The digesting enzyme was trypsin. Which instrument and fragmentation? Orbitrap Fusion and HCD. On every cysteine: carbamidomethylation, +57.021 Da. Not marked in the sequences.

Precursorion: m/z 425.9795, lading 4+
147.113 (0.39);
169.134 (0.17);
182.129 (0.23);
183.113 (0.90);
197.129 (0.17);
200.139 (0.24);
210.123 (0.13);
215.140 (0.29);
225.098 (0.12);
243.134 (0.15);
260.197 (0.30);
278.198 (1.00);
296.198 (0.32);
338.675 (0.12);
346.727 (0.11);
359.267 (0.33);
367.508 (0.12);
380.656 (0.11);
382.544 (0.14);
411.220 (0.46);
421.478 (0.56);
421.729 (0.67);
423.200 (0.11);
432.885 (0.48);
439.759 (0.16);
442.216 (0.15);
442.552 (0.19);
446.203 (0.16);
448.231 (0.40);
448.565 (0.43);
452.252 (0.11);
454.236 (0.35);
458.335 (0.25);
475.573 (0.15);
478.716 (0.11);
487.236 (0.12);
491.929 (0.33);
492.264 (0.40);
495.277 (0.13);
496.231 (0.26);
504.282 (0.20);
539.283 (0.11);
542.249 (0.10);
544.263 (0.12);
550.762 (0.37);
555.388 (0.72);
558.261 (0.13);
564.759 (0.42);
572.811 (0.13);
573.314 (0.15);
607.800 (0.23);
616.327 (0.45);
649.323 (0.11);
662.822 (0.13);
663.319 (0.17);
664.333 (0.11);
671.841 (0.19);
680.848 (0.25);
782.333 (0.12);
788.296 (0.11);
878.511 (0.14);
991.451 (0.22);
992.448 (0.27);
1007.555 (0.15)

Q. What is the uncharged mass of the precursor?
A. It is 1699.889 Da, since (m/z − 1.00728) × 4 gives that value.

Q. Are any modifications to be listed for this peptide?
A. Modifications to report: none.

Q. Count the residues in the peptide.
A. Residues: 15.

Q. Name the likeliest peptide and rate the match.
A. QVLESHEGEHPVVLK
P(correct): 99%
Next best: none found

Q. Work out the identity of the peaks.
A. 147.113 = y1, 260.197 = y2, 359.267 = y3, 458.335 = y4, 555.388 = y5, 278.198 = y5^2+, 346.727 = y6^2+, 878.511 = y8, 439.759 = y8^2+, 1007.555 = y9, 504.282 = y9^2+, 572.811 = y10^2+, 616.327 = y11^2+, 411.220 = y11^3+, 680.848 = y12^2+, 454.236 = y12^3+, 491.929 = y13^3+, 495.277 = y9-18^2+, 671.841 = y12-18^2+, 210.123 = b2-18, 452.252 = b4-18, 539.283 = b5-18, 338.675 = b6-18^2+, 991.451 = b9-18, 496.231 = b9-18^2+, 564.759 = b10-18^2+, 662.822 = b12-18^2+, 200.139 = a2, 421.478 = precursor-18^4+, 421.729 = precursor-17^4+, 169.134 = int(PV-28), 197.129 = int(PV), 215.140 = int(LE-28), 225.098 = int(SH), 243.134 = int(LE), 296.198 = int(PVV), 492.264 = y13^3+ isotope, 573.314 = y10^2+ isotope, 663.319 = b12-18^2+ isotope, 992.448 = b9-18 isotope

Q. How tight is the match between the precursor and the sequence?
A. Expected m/z 425.9796; deviation -0.3 ppm.

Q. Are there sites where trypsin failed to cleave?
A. Missed sites: 0.